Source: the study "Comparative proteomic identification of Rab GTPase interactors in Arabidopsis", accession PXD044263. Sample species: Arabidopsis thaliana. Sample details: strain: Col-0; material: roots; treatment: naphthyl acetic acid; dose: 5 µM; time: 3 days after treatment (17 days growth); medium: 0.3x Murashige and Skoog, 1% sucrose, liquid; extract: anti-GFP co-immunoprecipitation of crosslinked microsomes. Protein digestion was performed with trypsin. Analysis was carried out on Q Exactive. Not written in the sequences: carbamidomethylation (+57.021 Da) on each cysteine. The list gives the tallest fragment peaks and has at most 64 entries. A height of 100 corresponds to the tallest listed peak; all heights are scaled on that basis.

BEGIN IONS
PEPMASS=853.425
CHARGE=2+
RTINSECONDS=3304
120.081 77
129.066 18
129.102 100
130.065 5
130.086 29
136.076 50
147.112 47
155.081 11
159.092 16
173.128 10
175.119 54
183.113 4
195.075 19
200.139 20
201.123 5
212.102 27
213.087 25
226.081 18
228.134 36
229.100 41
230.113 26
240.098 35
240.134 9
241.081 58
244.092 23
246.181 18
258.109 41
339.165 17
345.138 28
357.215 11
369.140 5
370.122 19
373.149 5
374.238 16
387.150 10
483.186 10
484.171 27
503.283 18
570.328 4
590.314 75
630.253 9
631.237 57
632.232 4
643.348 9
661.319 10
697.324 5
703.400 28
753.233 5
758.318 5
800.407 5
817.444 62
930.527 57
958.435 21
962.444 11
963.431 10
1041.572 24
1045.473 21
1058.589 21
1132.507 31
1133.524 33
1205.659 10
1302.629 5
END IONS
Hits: {"QEENFQLNLSEQVK": "very strong"}
Explained intensity: 69%; Bonds covered: 12 of 13; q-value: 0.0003; Precursor neutral mass: 1704.835 Da
Fragment ions:
120.081 Imm-F
129.102 y1-H2O
130.086 y1-NH3
147.112 y1
173.128 LS-CO internal
183.113 LS-H2O internal
200.139 LN-CO internal
201.123 LS internal
226.081 EN-H2O internal
228.134 LN internal
230.113 a2
240.098 b2-H2O
241.081 b2-NH3
244.092 EN internal
246.181 y2
258.109 b2
345.138 SEQ internal
357.215 y3-NH3
369.140 b3-H2O
370.122 b3-NH3
374.238 y3
387.150 b3
483.186 b4-H2O
484.171 b4-NH3
503.283 y4
590.314 y5
630.253 b5-H2O
631.237 b5-NH3
703.400 y6
758.318 b6-H2O
800.407 y7-NH3
817.444 y7
930.527 y8
1041.572 y9-NH3
1058.589 y9
1205.659 y10
Likely co-fragmented peptide: GSLGGGFSSGGFSGGSFSR, charge 2, m/z 854.39; its peaks: y1 175.119, y7 697.324, y10 958.435, y11 1045.473, y12 1132.507